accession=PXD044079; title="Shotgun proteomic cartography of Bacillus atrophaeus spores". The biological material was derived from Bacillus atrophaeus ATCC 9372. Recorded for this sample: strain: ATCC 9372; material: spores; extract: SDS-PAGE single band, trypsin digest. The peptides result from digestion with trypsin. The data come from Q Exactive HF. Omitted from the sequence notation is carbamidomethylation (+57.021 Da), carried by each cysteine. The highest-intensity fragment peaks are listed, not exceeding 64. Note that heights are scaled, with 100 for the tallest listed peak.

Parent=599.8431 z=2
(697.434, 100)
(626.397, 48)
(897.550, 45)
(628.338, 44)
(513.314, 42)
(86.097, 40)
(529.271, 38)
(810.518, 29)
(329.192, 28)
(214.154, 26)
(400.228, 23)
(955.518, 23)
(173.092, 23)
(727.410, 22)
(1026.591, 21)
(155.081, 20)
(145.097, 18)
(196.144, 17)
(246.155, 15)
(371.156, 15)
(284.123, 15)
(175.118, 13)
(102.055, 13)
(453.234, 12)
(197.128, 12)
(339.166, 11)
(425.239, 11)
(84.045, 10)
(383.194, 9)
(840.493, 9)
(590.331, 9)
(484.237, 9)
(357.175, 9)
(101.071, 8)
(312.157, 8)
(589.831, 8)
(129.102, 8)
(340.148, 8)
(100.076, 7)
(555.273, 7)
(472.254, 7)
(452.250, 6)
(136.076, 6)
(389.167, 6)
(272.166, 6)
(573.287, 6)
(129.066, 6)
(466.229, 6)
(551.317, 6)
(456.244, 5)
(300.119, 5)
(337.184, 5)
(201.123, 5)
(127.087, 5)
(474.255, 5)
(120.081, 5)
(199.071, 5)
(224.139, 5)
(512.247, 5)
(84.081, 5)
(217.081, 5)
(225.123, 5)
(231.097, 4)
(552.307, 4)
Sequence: ATESLAIIAGPR - firm, 99%
PTMs: none
Formula: C52H91N15O17
Share of listed intensity explained: 59%
Source protein: Ca(2+)/H(+) antiporter (BATR1942_01570, A0ABM5LTV8)
Protein positions: 47-58
Organism: Bacillus atrophaeus
Residues whose order the peaks leave open: A1-T2, G10-P11
Marked peaks: 84.045 immonium E-18 | 86.097 immonium L/I | 101.071 internal AG-28 | 102.055 immonium E | 129.066 internal AG | 145.097 a2 | 155.081 b2-18 | 173.092 b2 | 175.118 y1 | 199.071 internal ES-18 | 201.123 internal SL | 217.081 internal ES | 231.097 internal TE | 284.123 b3-18 | 329.192 y3 | 371.156 b4-18 | 389.167 b4 | 400.228 y4 | 484.237 b5-18 | 513.314 y5 | 555.273 b6-18 | 573.287 b6 | 626.397 y6 | 697.434 y7 | 810.518 y8 | 897.550 y9 | 1026.591 y10
Likely also present: QIDLVVGPEAR, 2+, precursor 598.84. Ions: 246.155 y2 | 357.175 b3 | 529.271 y5 | 628.338 y6 | 727.410 y7 | 840.493 y8 | 955.518 y9